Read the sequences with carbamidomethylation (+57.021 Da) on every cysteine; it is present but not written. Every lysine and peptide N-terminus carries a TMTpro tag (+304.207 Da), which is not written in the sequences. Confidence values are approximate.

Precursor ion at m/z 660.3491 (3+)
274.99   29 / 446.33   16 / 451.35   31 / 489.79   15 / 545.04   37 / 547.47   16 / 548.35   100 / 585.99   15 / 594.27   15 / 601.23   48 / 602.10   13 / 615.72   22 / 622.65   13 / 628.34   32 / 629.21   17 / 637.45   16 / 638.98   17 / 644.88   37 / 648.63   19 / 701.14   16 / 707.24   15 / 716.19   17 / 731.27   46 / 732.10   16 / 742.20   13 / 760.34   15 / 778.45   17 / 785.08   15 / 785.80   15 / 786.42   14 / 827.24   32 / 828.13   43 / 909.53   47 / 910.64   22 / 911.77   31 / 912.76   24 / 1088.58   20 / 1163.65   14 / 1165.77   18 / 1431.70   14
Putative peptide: EAPEPMELDDPK
How sure: 0.99
Elemental formula: C74[13C]14H141N15[15N]4O29S; Precursor mass error: +2.0 ppm; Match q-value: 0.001; Organism: Mus musculus; Order not fixed by the main ion series: E1-E4, P5-E7
Fragment annotation:
548.35,y2
601.23,b8(2+)
731.27,b4
545.04,b7(2+)
451.35,y1
274.99,y2(2+)
1088.58,b7
716.19,b10(2+)
778.45,y4
732.10,b4+i
446.33,y5(2+)
707.24,b10-H2O(2+)
760.34,y4-H2O
1431.70,b10

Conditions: organism=Mus musculus. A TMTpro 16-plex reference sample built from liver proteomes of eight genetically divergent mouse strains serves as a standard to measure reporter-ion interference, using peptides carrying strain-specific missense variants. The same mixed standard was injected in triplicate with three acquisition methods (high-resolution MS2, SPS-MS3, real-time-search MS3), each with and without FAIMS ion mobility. Mouse liver proteins digested with trypsin, peptides labelled with TMTpro 16-plex, pooled 1:1 across channels, C18 SPE; Orbitrap Eclipse LC-MS with hrMS2, SPS-MS3 or RTS-MS3 acquisition, with or without FAIMS. Sample details: material: liver; mixed channels: liver from 8 mouse strains (129S1/SvImJ, A/J, C57BL/6J, CAST/EiJ, NOD/ShiLtJ, NZO/HlLtJ, PWK/PhJ, WSB/EiJ). Digestion enzyme: trypsin. Instrument = Orbitrap Eclipse; fragmentation = CID. Fragment masses are of low resolution, good to about 0.5 m/z.